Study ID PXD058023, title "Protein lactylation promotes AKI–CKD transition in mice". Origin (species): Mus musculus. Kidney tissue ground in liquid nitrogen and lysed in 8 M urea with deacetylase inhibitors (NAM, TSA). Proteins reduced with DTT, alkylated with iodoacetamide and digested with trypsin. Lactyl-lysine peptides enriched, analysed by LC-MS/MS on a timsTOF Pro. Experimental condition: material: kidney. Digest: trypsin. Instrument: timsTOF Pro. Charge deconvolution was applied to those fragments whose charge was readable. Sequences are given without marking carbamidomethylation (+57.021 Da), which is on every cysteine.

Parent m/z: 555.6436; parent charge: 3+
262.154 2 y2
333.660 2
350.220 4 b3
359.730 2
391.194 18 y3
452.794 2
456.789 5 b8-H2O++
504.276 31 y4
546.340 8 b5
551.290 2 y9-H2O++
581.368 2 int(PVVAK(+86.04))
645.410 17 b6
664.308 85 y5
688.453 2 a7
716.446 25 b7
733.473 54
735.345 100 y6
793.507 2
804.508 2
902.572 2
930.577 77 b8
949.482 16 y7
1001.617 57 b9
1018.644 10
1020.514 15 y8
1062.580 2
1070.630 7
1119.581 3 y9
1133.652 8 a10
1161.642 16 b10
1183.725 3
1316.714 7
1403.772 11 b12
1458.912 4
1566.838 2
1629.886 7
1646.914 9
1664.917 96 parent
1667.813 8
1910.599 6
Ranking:
1) VLHPVVAK(+86.04)ACIESR | 90%
Mods: hydroxyisobutyrylation on K8
Formula: C73H125N21O21S
Calculated monoisotopic mass: 1663.9080 Da
Explained intensity: 82%
Cleavages seen: 9 of 13
Protein: Alpha-aminoadipic semialdehyde synthase, mitochondrial (Aass, Q99K67)
Protein positions: 557-570
Precursor neutral mass: 1663.909 Da
Termini: one end was not made by the enzyme
Stretches of unproven order: V1-H3, P4-V5, S13-R14